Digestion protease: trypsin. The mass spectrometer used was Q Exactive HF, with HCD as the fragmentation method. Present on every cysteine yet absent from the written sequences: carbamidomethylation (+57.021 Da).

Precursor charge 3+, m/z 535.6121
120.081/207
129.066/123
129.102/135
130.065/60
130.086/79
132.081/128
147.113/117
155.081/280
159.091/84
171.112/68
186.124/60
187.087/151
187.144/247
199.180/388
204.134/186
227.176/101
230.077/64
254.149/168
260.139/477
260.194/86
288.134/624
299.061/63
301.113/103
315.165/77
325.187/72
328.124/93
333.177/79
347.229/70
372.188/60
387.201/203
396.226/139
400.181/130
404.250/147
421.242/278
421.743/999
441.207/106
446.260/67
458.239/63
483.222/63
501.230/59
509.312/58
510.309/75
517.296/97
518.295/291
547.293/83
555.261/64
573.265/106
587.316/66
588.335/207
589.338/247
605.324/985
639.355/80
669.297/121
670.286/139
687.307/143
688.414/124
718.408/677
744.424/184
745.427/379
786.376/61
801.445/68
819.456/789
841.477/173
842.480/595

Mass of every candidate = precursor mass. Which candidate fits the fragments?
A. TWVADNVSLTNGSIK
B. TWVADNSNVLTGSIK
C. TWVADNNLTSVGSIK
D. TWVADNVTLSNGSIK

D, TWVADNVTLSNGSIK.

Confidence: 99%
Assigned peaks:
147.113,y1
260.194,y2
347.229,y3
404.250,y4
518.295,y5
605.324,y6
718.408,y7
819.456,y8
288.134,b2
387.201,b3
458.239,b4
573.265,b5
687.307,b6
786.376,b7
129.102,y1-H2O
130.086,y1-NH3
587.316,y6-H2O
801.445,y8-H2O
555.261,b5-H2O
669.297,b6-H2O
670.286,b6-NH3
260.139,a2
171.112,int. VA
230.077,int. DN
301.113,int. ADN
315.165,int. NVT
372.188,int. LSNG
400.181,int. VADN
159.091,imm W
Likely co-fragmented peptide: ILPGVAAIEGK/2 at m/z 534.33, with y2 204.134, b2 227.176, y3 333.177, y4 446.260, y5 517.296, y6 588.335, y8 744.424, y9 841.477